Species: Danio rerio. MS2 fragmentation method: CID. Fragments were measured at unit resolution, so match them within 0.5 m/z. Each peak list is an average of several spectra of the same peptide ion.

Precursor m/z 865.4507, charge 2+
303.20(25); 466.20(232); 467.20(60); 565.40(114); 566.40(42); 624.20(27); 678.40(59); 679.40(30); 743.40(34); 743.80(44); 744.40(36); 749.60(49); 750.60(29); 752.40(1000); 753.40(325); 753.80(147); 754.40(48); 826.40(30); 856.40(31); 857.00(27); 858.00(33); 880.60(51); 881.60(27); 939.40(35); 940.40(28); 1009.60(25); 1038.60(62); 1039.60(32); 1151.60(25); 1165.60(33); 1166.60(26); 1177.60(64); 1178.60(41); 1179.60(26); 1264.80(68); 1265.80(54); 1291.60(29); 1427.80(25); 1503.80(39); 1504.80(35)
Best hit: LIPDNPAEMALVYQR, 0.99
Modified residues: none; Calculated monoisotopic mass: 1728.8869 Da; Matched intensity: 69%
Fragment matches: 303.20 -> y2 | 466.20 -> y3 | 565.40 -> y4 | 678.40 -> y5 | 749.60 -> y6 | 880.60 -> y7 | 1009.60 -> y8 | 1177.60 -> y10 | 1291.60 -> y11 | 1503.80 -> y13 | 752.40 -> y13 2+ | 1165.60 -> b11 | 1264.80 -> b12 | 1427.80 -> b13 | 467.20 -> y3 isotope | 566.40 -> y4 isotope | 679.40 -> y5 isotope | 750.60 -> y6 isotope | 881.60 -> y7 isotope | 1166.60 -> b11 isotope | 1178.60 -> y10 isotope | 1265.80 -> b12 isotope | 1504.80 -> y13 isotope